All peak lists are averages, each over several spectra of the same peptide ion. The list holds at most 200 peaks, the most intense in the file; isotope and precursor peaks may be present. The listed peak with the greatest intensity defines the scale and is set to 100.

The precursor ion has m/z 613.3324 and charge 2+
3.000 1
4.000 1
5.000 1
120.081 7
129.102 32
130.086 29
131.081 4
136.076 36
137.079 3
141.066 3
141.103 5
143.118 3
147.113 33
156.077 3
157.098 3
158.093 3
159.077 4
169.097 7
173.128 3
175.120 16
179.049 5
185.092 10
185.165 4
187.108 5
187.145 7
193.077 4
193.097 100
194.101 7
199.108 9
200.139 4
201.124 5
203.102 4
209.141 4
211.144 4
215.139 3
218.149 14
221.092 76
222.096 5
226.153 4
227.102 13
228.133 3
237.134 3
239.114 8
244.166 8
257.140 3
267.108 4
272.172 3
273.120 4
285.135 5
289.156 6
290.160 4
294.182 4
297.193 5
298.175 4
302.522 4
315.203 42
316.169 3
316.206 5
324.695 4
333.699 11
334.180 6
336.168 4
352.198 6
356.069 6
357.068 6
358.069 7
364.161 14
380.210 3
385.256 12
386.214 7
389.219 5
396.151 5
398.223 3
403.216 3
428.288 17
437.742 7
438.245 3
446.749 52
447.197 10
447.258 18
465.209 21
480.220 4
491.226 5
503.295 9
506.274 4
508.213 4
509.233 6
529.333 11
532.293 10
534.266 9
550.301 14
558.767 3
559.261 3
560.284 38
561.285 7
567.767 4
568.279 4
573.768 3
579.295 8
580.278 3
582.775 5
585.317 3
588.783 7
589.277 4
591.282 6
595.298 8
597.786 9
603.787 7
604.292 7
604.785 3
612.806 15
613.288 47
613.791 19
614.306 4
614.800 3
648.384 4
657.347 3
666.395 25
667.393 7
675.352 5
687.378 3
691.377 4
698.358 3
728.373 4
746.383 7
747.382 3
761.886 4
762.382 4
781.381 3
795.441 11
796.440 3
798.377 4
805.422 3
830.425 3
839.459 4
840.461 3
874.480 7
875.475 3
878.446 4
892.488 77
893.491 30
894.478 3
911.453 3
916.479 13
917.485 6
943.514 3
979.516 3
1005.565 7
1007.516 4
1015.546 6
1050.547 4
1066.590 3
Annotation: y1 = 147.113; y2 = 218.149; y3 = 315.203; y4 = 428.288; y5 = 529.333; y6 = 666.395; y6^2 = 333.699; y7 = 795.441; y7^2 = 398.223; y8 = 892.488; y8^2 = 446.749; y9 = 1005.565; y9^2 = 503.295; b2 = 221.092; b3 = 334.180; b7 = 798.377; b8 = 911.453; y1-18 = 129.102; y1-17 = 130.086; y2-18 = 200.139; y2-17 = 201.124; y3-18 = 297.193; y3-17 = 298.175; y6-18 = 648.384; y6-18^2 = 324.695; y7-18^2 = 389.219; y8-18 = 874.480; y8-18^2 = 437.742; b3-18 = 316.169; a2 = 193.097; internal PA-28 = 141.103; internal PA = 169.097; internal TL-28 = 187.145; internal PE-28 = 199.108; internal LP = 211.144; internal TL = 215.139; internal PE = 227.102; internal HT = 239.114; internal EH = 267.108; internal HTL = 352.198; internal PEH = 364.161; internal PEHT = 465.209; internal PEHTLP = 675.352; imm(Y) = 136.076; imm(Y) isotope = 137.079; a2 isotope = 194.101; b2 isotope = 222.096; y3 isotope = 316.206; y8-18^2 isotope = 438.245; y8^2 isotope = 447.258; y6 isotope = 667.393; y7 isotope = 796.440; y8-18 isotope = 875.475; y8 isotope = 893.491
Putative IDs: {"GYLPEHTLPAK": 0.99}
Calculated monoisotopic mass: 1224.6503 Da | Cleavages seen: 9 of 10 | Protein: Glycerophosphodiester phosphodiesterase, periplasmic (glpQ, P09394) | Protein positions: 41-51 | Protein's organism: Escherichia coli

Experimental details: In terms of species, the sample is from Escherichia coli. Tandem mass spectra were obtained by HCD.